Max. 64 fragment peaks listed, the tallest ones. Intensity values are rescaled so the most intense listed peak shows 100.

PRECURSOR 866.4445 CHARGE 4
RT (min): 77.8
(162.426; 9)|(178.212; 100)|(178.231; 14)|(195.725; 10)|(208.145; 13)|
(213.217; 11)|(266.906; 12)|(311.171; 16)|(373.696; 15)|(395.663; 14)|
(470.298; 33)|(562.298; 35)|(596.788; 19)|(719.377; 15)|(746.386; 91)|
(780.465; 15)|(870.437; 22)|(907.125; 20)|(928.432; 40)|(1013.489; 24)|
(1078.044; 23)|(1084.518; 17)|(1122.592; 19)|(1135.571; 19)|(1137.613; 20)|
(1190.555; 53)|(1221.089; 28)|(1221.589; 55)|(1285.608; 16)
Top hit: VLKEPVNLEGDDTSLIHGK[GG]IPSEMPSPNFGK
Chance of being right: 90%
Alternatives: none
Calculated mass: 3461.7501 Da | Backbone bonds with an ion: 8 of 30 | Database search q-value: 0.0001 | Source protein: Sodium-dependent neutral amino acid transporter B(0)AT2 (SLC6A15, Q9H2J7) | Position in protein: 662-692 | Observed mass: 3461.749 Da | Order not fixed by the main ion series: V1-E4, P5-N7, G10-I16, H17-I20, P21-M24, P25-S26, P27-K31
Interpreted peaks:
y5+: 562.298
y7+: 746.386
y7++: 373.696
y11+: 1190.555
y15++: 870.437
y22++: 1221.089
y23++: 1285.608
b4+: 470.298
b7+: 780.465
internal PVN: 311.171
y22++ 13C: 1221.589

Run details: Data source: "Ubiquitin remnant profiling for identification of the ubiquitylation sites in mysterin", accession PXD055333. Taxonomy: Homo sapiens. The proteins underwent trypsin digestion. MS/MS on Orbitrap Fusion Lumos, fragmentation by HCD.